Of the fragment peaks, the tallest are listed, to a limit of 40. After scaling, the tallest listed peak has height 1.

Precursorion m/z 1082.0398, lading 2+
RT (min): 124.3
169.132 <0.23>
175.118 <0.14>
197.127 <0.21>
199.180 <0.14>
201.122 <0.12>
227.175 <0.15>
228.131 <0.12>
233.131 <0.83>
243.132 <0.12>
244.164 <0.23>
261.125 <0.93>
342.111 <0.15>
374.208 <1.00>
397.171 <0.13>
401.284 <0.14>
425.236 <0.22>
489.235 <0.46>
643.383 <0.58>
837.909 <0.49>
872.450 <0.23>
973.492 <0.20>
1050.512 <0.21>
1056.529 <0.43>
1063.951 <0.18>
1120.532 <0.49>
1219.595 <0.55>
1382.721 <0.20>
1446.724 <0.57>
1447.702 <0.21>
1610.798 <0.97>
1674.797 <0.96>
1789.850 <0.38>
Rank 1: M[+15.9949]ILDPMGGLVM[+15.9949]TNDGNAILR [fairly high, 90%]
Modifications: oxidation on M1 and oxidation on M11; Elemental formula: C90H155N25O30S3; Intensity explained: 79%; Order taken from the database: M1-I2, P5-M6, G7-L9, N13-D14, G15-A17
Peaks accounted for:
- 175.118: y1
- 401.284: y3
- 643.383: y6
- 872.450: y8
- 973.492: y9
- 1120.532: y10
- 1219.595: y11
- 1446.724: y14
- 1674.797: y16
- 837.909: y16^2+
- 1789.850: y17
- 261.125: b2
- 374.208: b3
- 489.235: b4
- 1056.529: y10-CH4SO
- 1382.721: y14-CH4SO
- 197.127: b2-CH4SO
- 425.236: b4-CH4SO
- 233.131: a2
- 199.180: int(IL-CO)
- 227.175: int(IL)
- 228.131: int(GGL)

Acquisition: Protease for the digest: trypsin. MS instrument: Q Exactive.